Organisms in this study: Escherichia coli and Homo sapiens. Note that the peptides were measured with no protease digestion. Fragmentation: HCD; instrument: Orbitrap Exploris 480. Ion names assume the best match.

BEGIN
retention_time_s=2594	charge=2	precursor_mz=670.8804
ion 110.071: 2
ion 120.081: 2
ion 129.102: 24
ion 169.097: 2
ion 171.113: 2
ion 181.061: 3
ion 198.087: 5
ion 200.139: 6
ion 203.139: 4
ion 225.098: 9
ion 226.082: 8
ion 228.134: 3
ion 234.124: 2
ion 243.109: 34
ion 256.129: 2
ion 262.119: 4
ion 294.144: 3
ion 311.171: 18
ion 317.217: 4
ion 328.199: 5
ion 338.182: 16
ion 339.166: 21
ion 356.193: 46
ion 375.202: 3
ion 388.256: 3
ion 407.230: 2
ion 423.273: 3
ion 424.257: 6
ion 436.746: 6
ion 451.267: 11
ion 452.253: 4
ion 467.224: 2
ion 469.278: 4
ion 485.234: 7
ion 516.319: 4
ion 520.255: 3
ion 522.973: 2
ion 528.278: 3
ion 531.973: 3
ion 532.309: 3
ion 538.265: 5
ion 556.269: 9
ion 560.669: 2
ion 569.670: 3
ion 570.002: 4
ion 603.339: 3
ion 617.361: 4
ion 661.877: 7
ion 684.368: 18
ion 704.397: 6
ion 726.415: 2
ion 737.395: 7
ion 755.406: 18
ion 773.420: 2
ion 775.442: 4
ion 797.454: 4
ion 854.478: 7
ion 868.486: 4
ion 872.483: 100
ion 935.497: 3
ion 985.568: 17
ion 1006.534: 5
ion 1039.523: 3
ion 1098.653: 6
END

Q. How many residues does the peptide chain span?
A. Number of residues: 14.

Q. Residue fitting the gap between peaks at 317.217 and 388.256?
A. Spacing 71.039 -> alanine (A), residue mass 71.037.

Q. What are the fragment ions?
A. 317.217 y3, 388.256 y4, 516.319 y6, 617.361 y7, 704.397 y8, 872.483 y10, 436.746 y10 2+, 985.568 y11, 1098.653 y12, 243.109 b2, 356.193 b3, 469.278 b4, 171.113 y2-H2O, 854.478 y10-H2O, 225.098 b2-H2O, 226.082 b2-NH3, 338.182 b3-H2O, 339.166 b3-NH3, 451.267 b4-H2O, 452.253 b4-NH3, 935.497 b10-H2O, 1006.534 b11-H2O, 603.339 b13-H2O 2+, 328.199 a3, 661.877 p-H2O 2+, 169.097 int PA, 200.139 int AK, 228.134 int NI, 256.129 int PAS, 485.234 int PASTGA

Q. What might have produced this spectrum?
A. QNIIPASTGAAKAV 99%

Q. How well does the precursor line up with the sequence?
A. Calculated m/z: 670.8803; error: +0.2 ppm.

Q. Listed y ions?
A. y3, y4, y6, y7, y8, y10, y11 and y12.